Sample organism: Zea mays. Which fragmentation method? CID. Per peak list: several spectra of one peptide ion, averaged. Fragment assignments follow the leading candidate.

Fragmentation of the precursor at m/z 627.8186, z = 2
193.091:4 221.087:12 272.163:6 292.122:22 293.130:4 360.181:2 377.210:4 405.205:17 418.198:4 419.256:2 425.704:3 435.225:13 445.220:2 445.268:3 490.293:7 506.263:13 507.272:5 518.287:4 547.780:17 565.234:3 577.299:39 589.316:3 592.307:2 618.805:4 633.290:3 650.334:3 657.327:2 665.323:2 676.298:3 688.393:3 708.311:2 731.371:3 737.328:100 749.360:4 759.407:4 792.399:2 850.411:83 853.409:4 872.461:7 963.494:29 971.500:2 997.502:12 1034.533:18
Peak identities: {"y(2)+": 272.163, "y(3)+": 435.225, "y(4)+": 506.263, "y(5)+": 577.299, "y(6)+": 737.328, "y(7)+": 850.411, "y(7)++": 425.704, "y(8)+": 963.494, "y(9)+": 1034.533, "b(2)+": 221.087, "b(3)+": 292.122, "b(4)+": 405.205, "b(5)+": 518.287, "b(7)+": 749.360, "y(3)-NH3+": 418.198, "a(2)+": 193.091, "a(4)+": 377.210, "a(5)+": 490.293, "parent-H2O++": 618.805, "b(3)+ isotope": 293.130, "y(4)+ isotope": 507.272}
Putative peptide: GYALLC[+57.0215]AAYPR
Certainty: very high
Formula: C57H87N15O15S
Intensity explained: 82%
Bonds covered: 8 of 10
Order not fixed by the main ion series: G1-Y2, P10-R11